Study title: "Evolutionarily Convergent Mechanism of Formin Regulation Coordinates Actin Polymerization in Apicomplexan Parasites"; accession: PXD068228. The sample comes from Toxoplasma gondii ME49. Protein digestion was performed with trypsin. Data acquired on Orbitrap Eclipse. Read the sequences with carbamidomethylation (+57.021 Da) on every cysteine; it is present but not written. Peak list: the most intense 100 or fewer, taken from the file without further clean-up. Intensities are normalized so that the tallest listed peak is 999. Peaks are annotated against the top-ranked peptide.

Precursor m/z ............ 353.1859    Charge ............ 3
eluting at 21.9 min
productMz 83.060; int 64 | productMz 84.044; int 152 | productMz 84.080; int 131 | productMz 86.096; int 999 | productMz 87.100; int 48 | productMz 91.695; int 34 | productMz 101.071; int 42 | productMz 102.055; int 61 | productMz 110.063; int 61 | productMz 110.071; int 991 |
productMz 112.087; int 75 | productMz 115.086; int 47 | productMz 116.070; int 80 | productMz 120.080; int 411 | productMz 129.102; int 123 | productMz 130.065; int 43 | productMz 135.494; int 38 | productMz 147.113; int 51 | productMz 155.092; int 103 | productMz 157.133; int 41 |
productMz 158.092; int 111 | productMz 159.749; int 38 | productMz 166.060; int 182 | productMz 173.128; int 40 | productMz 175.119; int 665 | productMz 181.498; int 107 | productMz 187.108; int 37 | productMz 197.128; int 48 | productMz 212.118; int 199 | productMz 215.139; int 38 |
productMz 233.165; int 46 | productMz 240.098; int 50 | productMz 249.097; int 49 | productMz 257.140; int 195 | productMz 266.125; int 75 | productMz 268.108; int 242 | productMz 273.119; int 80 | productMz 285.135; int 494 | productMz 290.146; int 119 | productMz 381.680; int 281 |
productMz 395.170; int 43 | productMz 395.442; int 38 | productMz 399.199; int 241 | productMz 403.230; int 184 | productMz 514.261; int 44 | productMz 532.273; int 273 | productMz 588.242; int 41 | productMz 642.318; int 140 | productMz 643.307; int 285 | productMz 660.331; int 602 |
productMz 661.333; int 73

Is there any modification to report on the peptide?
None to report.

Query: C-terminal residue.
Arginine (R)

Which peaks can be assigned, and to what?
175.119 is y1 +R, 290.146 is y2 +D, 403.230 is y3 +L, 532.273 is y4 +E, 660.331 is y5 +Q, 399.199 is y6++ +H, 158.092 is y1-NH3, 273.119 is y2-NH3, 514.261 is y4-H2O, 642.318 is y5-H2O, 643.307 is y5-NH3, 233.165 is a2, 257.140 is int. FH-CO, 266.125 is int. HQ, 285.135 is int. FH, 395.170 is int. HQE, 84.044 is Imm-E-H2O, 86.096 is Imm-L/I, 101.071 is Imm-Q, 102.055 is Imm-E, 110.071 is Imm-H, 112.087 is Imm-R-NH3, 120.080 is Imm-F, 87.100 is Imm-L/I isotope, 661.333 is y5 isotope

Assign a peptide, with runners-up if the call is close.
LFHQELDR - very high

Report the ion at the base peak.
The peak at m/z 86.096 is Imm-L/I: the immonium ion of leucine or isoleucine.

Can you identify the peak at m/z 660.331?
Peak at m/z 660.331, assigned y5: the last 5 residues (QELDR), charge 1+.